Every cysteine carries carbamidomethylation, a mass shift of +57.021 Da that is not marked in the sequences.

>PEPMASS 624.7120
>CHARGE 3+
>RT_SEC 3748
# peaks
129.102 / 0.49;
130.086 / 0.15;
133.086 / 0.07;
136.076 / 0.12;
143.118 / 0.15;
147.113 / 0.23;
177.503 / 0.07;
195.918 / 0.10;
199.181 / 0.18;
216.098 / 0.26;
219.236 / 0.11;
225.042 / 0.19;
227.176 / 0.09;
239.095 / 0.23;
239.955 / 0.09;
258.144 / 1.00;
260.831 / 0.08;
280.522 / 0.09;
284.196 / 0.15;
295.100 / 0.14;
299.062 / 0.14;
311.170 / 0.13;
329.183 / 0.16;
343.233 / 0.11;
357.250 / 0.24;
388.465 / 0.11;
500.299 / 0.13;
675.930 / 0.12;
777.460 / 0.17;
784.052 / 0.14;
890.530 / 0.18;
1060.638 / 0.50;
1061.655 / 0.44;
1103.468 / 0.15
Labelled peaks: y(1) +K (147.113), y(3) +PL (357.250), y(7) (890.530), y(9) +GL (1060.638), b(3) +SGL (258.144), y(1)-H2O (129.102), y(1)-NH3 (130.086), internal GLI (284.196), internal LSQ-H2O (311.170), internal LSQ (329.183), imm(Y) (136.076)
Call: SGLILSQIGLLEYKPLK
ID confidence: probable
Modified residues: none; Molecular formula: C88H150N20O24; Monoisotopic mass: 1871.1132 Da; Matched intensity: 50%; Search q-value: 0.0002; Precursor neutral mass: 1871.114 Da

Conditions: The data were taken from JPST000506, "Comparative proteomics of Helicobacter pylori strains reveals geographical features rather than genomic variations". The proteins underwent trypsin digestion.